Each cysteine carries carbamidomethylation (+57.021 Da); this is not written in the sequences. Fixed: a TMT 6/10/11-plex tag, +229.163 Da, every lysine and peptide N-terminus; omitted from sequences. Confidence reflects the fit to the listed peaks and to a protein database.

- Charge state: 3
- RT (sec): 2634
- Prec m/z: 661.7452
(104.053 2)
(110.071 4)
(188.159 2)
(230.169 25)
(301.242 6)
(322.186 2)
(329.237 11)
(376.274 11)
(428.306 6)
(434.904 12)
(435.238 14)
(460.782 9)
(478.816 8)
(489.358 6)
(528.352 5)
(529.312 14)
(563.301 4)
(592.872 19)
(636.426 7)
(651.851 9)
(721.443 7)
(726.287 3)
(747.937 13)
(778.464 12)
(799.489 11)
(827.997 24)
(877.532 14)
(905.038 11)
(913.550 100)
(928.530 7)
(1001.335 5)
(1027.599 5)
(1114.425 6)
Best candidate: VVNGKVEYFLK
Confidence in the match: 0.99
Modified residues: only the fixed ones; Theoretical neutral mass: 1982.2173 Da; Intensity explained: 46%; Bonds covered: 9 of 10; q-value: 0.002; From protein: Chromobox protein homolog 3 (CBX3, Q13185); Location: 40-50; Neutral mass: 1982.214 Da; Residues the ladder does not order: G4-K5
Ion assignments: y1 376.274; y2 489.358; y3 636.426; y4 799.489; y5 928.530; y6 1027.599; y8++ 721.443; y9++ 778.464; y10++ 827.997; b1 329.237; b2 428.306; b5++ 478.816; b6++ 528.352; b7++ 592.872; b9++ 747.937; a1 301.242; cleaved tag 230.169

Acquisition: The sample under study is from Homo sapiens. The study compares two structurally related multi-kinase inhibitors, foretinib and cabozantinib, in lung cancer cells to explain their different anticancer activity. This dataset holds IMAC phosphoproteomics of H1155 cells treated with either drug or DMSO in duplicate, with all six samples combined in one TMT 6-plex pool and split into fractions. H1155 cells treated 3 h with 1 µM drug or DMSO; TMT 6-plex labelling, basic pH reversed-phase fractionation into 12 fractions, IMAC phosphopeptide enrichment; nano C18 LC, 120 min gradient, Q Exactive Plus data-dependent MS/MS. Recorded for this sample: strain: NCI-H1155; material: cells; health: lung cancer cell line; dose: 1 µM; time: 3 h; extract: IMAC phosphopeptide enrichment; tmt channels: DMSO vehicle, foretinib, cabozantinib (duplicates each). For digestion, trypsin was used.